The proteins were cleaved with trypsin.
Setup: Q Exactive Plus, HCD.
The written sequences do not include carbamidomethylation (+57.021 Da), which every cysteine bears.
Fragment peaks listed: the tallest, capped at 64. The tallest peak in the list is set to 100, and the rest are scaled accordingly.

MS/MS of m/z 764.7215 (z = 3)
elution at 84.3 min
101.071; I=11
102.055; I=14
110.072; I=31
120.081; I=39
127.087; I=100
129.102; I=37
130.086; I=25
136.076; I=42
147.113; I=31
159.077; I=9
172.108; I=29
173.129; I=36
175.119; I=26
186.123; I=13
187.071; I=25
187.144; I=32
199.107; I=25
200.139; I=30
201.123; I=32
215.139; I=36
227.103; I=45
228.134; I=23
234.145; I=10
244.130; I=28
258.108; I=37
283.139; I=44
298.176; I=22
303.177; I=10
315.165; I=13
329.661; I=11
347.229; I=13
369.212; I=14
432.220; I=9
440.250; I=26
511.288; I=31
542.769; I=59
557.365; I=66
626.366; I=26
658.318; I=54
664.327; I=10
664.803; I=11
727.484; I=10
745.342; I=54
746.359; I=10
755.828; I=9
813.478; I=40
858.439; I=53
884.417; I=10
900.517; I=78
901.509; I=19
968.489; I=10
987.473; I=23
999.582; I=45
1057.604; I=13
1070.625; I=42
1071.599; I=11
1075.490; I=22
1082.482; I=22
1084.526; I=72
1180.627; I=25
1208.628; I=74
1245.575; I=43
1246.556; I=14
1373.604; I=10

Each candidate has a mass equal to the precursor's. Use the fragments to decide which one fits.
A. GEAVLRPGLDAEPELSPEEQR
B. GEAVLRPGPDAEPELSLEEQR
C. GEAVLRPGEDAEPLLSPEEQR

Candidate A.

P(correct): 99%
Peak annotations:
* 1208.628 = b12+
* 1084.526 = y9+
* 542.769 = y9++
* 745.342 = y6+
* 658.318 = y5+
* 858.439 = y7+
* 258.108 = b3+
* 175.119 = y1+
* 626.366 = b6+
* 187.071 = b2+
* 1180.627 = a12+
* 987.473 = y8+
* 298.176 = internal-LSP
* 102.055 = immonium E
* 329.661 = y5++
* 101.071 = immonium Q
* 968.489 = y17++
* 303.177 = y2+
* 159.077 = a2+
* 432.220 = y3+
Looks chimeric with: TLTAAAVSGAQPILSK, 2+, precursor 764.44. Ions: y1+ 147.113, b2+ 215.139, y2+ 234.145, y3+ 347.229, y5+ 557.365, y8+ 813.478, y9+ 900.517, y10+ 999.582, y11+ 1070.625